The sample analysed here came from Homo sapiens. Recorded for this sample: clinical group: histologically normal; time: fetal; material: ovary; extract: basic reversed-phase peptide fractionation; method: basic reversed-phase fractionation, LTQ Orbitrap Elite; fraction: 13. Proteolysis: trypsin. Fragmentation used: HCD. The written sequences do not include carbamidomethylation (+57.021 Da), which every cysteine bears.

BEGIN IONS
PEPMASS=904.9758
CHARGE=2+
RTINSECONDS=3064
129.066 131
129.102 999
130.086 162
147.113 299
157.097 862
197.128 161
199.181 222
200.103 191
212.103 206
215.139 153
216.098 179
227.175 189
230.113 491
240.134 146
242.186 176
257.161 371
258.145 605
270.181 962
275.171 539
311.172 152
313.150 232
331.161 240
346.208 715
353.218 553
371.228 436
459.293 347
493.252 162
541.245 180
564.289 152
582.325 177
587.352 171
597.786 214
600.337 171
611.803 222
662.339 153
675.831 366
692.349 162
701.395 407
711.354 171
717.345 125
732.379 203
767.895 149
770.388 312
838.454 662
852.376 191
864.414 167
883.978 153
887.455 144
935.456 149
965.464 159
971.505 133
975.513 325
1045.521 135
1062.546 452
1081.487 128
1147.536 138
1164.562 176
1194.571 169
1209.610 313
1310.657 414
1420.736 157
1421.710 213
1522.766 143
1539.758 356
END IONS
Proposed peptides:
1) (carb)-LITQTFSHHNQLAQK | 99%
Molecular formula: C79H125N25O24
Error: +2.3 ppm
Matched intensity: 77%
Protein match: Nuclear migration protein nudC (NUDC, Q9Y266)
Protein's organism: Homo sapiens
Neutral mass: 1807.937 Da
Residues whose order the peaks leave open: none
Peak assignments:
129.102 → a1
130.086 → y1-17
147.113 → y1
157.097 → b1
197.128 → internal-IT-18
200.103 → internal-AQ
212.103 → internal-TQ-18
215.139 → internal-IT
230.113 → internal-TQ
242.186 → a2
257.161 → y2-18
258.145 → y2-17
270.181 → b2
275.171 → y2
313.150 → internal-TQT-18
331.161 → internal-TQT
346.208 → y3
353.218 → b3-18
371.228 → b3
459.293 → y4
493.252 → internal-HNQL
582.325 → b5-18
587.352 → y5
600.337 → b5
611.803 → b10(2+)
675.831 → b11(2+)
701.395 → y6
711.354 → y12-17(2+)
732.379 → b12(2+)
767.895 → b13(2+)
770.388 → y13(2+)
838.454 → y7
975.513 → y8
1045.521 → y9-17
1062.546 → y9
1209.610 → y10
1310.657 → y11
1539.758 → y13